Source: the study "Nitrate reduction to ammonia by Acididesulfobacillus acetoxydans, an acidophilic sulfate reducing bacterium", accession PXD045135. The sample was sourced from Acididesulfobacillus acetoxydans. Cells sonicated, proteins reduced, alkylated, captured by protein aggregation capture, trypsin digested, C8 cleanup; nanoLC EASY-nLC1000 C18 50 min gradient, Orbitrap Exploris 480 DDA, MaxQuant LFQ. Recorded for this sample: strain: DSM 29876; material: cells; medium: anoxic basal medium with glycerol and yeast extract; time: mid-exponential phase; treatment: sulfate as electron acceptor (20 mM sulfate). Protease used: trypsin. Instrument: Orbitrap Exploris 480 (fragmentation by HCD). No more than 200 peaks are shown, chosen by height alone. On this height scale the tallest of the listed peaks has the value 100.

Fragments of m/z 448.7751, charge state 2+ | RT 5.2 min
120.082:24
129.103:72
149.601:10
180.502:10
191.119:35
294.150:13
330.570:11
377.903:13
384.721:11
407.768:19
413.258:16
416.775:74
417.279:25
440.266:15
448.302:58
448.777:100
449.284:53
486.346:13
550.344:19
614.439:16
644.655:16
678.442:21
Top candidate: AFKKKM[+15.9949]K
P(correct): 99%
Elemental formula: C41H73N11O9S
Calculated mass: 895.5313 Da
Precursor mass error: +4.8 ppm
Matched intensity: 51%
Bonds covered: 4 of 6
From protein: Adenylyl-sulfate reductase (DEACI_0465, A0A8S0XAH9)
Protein's organism: Acididesulfobacillus acetoxydans
Precursor neutral mass: 895.536 Da
Order not shown by the fragments: M6-K7
Ion assignments: 120.082 imm F, 129.103 y1-H2O+, 191.119 a2+, 294.150 y2+, 413.258 y6++, 416.775 precursor-CH4SO++, 417.279 precursor-CH4SO++ iso1, 440.266 precursor-NH3++, 550.344 y4+, 614.439 y5-CH4SO+, 678.442 y5+